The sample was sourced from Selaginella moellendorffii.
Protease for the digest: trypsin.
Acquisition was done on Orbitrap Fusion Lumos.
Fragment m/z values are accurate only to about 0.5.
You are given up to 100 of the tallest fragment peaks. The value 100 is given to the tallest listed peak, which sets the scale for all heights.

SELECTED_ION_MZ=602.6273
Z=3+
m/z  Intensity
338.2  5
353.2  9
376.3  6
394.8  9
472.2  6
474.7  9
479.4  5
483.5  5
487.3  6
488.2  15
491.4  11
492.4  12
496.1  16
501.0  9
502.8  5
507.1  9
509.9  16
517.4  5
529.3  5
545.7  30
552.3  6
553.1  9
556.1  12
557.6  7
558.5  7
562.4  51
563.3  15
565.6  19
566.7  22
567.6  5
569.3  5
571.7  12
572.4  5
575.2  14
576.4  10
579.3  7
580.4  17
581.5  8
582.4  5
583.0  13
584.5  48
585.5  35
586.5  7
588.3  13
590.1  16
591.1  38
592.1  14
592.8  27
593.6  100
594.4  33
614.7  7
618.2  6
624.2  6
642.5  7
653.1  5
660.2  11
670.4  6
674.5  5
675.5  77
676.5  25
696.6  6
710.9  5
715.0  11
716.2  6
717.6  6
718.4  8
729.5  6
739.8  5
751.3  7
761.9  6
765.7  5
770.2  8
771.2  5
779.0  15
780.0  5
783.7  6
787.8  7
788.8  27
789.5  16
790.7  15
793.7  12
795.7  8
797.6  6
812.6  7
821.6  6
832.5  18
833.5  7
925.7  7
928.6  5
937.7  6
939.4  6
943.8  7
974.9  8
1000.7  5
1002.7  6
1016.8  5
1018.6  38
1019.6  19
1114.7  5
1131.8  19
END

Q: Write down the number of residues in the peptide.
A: 15 residues in total.

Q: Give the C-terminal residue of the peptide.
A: Lysine, i.e. K.

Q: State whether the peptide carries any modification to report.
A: No, none to report.

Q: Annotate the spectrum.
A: 376.3 = y3+ +TKK, 491.4 = y4+ +D, 562.4 = y5+ +A, 675.5 = y6+ +I, 788.8 = y7+ +I, 394.8 = y7++, 974.9 = y8+ +W, 545.7 = y9++ +D, 660.2 = y11++ +ND, 832.5 = b7+, 1018.6 = b8+ +W, 509.9 = b8++, 1131.8 = b9+ +I, 584.5 = b5-H2O+, 501.0 = b8-H2O++, 488.2 = y8++ or b4+, 563.3 = y5+ 13C, 676.5 = y6+ 13C, 833.5 = b7+ 13C, 1019.6 = b8+ 13C

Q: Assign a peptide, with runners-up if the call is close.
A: RDTDNDDWIIADTKK (confident)

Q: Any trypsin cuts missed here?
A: The missed-cleavage count is 2, with no cut after R1 and K14.